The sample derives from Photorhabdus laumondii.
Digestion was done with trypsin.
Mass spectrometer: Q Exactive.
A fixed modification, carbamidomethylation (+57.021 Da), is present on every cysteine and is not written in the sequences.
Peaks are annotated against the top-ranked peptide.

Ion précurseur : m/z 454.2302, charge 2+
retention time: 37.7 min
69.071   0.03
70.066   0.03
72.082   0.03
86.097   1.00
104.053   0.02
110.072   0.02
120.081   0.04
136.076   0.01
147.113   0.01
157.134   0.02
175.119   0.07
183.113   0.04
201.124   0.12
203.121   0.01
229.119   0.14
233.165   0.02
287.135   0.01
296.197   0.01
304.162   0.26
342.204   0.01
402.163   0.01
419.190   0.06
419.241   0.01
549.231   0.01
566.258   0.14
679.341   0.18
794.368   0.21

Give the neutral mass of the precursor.
Applying (m/z − 1.00728) × 2 yields 906.446 Da.

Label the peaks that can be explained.
- y1, 175.119
- y2, 304.162
- y3, 419.190
- y4, 566.258
- y5, 679.341
- y6, 794.368
- b2, 229.119
- b3, 342.204
- y2-NH3, 287.135
- y3-NH3, 402.163
- y4-NH3, 549.231
- a2, 201.124
- immonium L/I, 86.097
- immonium F, 120.081

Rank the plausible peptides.
  IDIFDER 99%

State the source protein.
1,4-dihydroxy-2-naphthoyl-CoA hydrolase (menI, A0A6L9JEM7), residues 116 to 122.

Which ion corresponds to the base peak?
m/z 86.097 is labelled immonium L/I, which refers to the immonium ion of leucine or isoleucine.

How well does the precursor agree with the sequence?
m/z (calc) = 454.2296; error = +1.3 ppm.

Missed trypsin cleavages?
Zero.